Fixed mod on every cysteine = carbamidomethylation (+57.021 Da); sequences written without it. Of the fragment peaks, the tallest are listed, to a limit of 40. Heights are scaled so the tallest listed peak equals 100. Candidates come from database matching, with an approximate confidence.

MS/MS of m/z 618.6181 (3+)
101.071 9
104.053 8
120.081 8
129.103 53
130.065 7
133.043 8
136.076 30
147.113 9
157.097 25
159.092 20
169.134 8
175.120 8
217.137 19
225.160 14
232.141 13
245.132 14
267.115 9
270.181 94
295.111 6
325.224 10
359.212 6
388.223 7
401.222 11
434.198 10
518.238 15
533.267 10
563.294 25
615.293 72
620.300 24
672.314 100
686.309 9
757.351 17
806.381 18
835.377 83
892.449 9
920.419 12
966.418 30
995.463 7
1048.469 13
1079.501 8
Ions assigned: 175.120 y1+ +R | 232.141 y2+ +G | 434.198 y4+ +SD | 533.267 y5+ +V | 620.300 y6+ +S | 806.381 y7+ +W | 686.309 b6+ | 757.351 b7+ +A | 920.419 b8+ +Y | 1048.469 b9+ +Q | 1079.501 y9-H2O+ | 101.071 Imm-Q | 136.076 Imm-Y | 159.092 Imm-W
ID: DGERVEAYQWSVSDGR
Estimated probability: 99%
Modifications: none; Share of listed intensity explained: 23%; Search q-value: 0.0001; Source protein: Phospholipase A-2-activating protein (Plaa, P27612); Protein's organism: Mus musculus; Observed mass: 1852.832 Da; Stretches of unproven order: D1-E6, S13-D14
Further peaks fit a co-eluting peptide: GVLMYGPPGCGK [z=2] - 147.113 y1+ | 157.097 b2+ | 270.181 b3+ | 401.222 b4+ | 518.238 y5+ | 615.293 y6+ | 672.314 y7+ | 835.377 y8+ | 966.418 y9+

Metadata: The sample is from Mus musculus. Sample conditions: genotype: wild type; health: healthy. The proteins underwent trypsin digestion. Tandem mass spectra were obtained on Q Exactive HF-X by means of HCD fragmentation.